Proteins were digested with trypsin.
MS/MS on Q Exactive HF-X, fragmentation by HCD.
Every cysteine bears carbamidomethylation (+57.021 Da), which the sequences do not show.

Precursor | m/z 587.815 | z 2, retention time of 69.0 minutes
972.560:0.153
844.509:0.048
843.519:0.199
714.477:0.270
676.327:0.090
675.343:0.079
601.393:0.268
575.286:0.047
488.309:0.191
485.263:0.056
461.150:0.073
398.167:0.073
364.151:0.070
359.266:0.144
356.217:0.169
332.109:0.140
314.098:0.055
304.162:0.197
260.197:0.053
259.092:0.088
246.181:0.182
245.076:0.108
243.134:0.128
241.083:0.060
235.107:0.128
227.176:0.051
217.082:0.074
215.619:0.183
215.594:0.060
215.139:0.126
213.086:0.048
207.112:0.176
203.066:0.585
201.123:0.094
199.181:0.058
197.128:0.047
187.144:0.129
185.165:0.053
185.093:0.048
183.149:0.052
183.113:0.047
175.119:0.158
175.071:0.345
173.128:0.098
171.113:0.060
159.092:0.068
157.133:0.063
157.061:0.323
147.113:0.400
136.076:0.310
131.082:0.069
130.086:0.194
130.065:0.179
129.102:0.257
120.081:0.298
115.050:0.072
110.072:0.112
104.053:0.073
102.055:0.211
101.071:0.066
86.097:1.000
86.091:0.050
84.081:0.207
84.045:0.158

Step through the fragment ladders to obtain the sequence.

The neutral mass calculated from the precursor m/z 587.815 and charge 2+ is 1173.615 Da.

y series | from C-terminus | start H2O + H+ (19.018):
y1 147.113: +128.095 = K
y2 246.181: +99.068 = V
y3 359.266: +113.085 = L/I
y4 488.309: +129.043 = E
y5 601.393: +113.084 = L/I
y6 714.477: +113.084 = L/I
y7 843.519: +129.042 = E
y8 972.560: +129.041 = E
Subtracting the last y ion from MH+: 202.06 = possibly A + M, or D + S

Start at 1.007 (a proton) and follow the b series from the N-terminus:
b2 203.066: +202.059 = possibly A + M, or D + S
b3 332.109: +129.043 = E
b4 461.150: +129.041 = E

These steps get as far as {202.059}EELLELVK, leaving the gaps open. L = Leu or Ile.

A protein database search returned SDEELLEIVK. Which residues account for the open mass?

202.059 Da is SD, whose residues add up to 202.059.
Whole peptide: calculated 1173.613 Da, measured 1173.615.

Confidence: 99%
Marked peaks:
- E-H2O immonium, 84.05
- K-NH3 immonium, 84.08
- L/I immonium, 86.10
- E immonium, 102.06
- y1-H2O, 129.10
- y1-NH3, 130.09
- y1, 147.11
- a2, 175.07
- internal LL-CO, 199.18
- b2, 203.07
- internal EL-CO, 215.14
- internal DE-CO, 217.08
- internal LL, 227.18
- internal EE-H2O, 241.08
- internal EL, 243.13
- internal DE, 245.08
- y2, 246.18
- internal EE, 259.09
- b3-H2O, 314.10
- b3, 332.11
- internal ELL, 356.22
- y3, 359.27
- b4, 461.15
- internal EELL, 485.26
- y4, 488.31
- y5, 601.39
- y6, 714.48
- y7, 843.52
- y8, 972.56